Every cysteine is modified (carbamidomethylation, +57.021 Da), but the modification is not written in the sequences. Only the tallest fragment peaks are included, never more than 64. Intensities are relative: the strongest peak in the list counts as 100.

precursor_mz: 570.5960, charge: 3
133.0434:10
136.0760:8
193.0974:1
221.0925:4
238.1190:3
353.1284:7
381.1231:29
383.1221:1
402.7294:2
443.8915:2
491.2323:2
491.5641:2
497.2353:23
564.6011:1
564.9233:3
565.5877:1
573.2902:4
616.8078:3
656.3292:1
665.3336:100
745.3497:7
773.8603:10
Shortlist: {"YGCPSPEDTLVCRR": "90%"}
Elemental formula: C70H112N22O24S2
Theoretical neutral mass: 1708.7661 Da
Intensity explained: 95%
Backbone bonds with an ion: 6 of 13
Neutral mass: 1708.766 Da
Stretches of unproven order: P6-D8, T9-R14
Identified fragments: 133.0434 [immonium C(cam)], 136.0760 [immonium Y], 193.0974 [a2], 221.0925 [b2], 353.1284 [a3], 381.1231 [b3], 402.7294 [y6^2+], 443.8915 [y11^3+], 497.2353 [y12^3+], 564.9233 [prec-NH3^3+], 573.2902 [y9^2+], 616.8078 [y10^2+], 656.3292 [y11-H2O^2+], 665.3336 [y11^2+], 745.3497 [y12^2+], 773.8603 [y13^2+]

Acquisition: Sample details: run type: standard. Fragmentation: HCD. The peptides are synthetic standards.